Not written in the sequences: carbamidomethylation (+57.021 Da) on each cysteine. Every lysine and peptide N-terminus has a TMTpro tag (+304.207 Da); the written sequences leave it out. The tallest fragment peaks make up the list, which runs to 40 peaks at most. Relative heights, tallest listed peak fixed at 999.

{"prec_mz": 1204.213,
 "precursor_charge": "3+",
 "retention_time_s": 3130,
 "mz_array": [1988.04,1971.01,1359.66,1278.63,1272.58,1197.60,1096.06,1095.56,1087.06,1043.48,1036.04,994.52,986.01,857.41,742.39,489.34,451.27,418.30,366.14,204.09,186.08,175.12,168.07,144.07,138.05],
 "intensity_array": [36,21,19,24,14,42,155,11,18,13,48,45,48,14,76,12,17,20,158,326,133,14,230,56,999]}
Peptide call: LAN[Glycan:HexNAc4Hex5]LTQGEDQYYLR
How sure: fairly high
PTMs: an N-glycan of composition HexNAc4Hex5 on N3
Elemental formula: C144[13C]7H241N25[15N]2O73
Share of listed intensity explained: 94%
Bonds covered: 7 of 13
Taxon: Homo sapiens
Stretches of unproven order: N3-L4, T5-Q6, G7-E8, Q10-L13
What each peak is:
138.05 → HexNAc fragment
144.07 → HexNAc fragment
168.07 → HexNAc-2H2O
175.12 → y1
186.08 → HexNAc-H2O
204.09 → HexNAc
366.14 → HexHexNAc
418.30 → b1
489.34 → b2
742.39 → y5
857.41 → y6
994.52 → Y0++
1043.48 → y8
1096.06 → Y1++
1197.60 → Y2++
1272.58 → y10
1278.63 → Y3++
1359.66 → Y4++
1988.04 → Y0

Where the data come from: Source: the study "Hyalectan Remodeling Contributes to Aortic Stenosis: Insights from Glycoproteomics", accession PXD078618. Material from Homo sapiens was analysed. Sample conditions: material: aortic valve leaflet; extract: guanidine HCl extract, glycopeptide enriched (HILIC-Z); multiplexed groups: control valve, noncalcified and calcified regions of diseased valve, pooled reference. Digest: trypsin. Mass spectrometer: Orbitrap Ascend. Fragmentation method: HCD.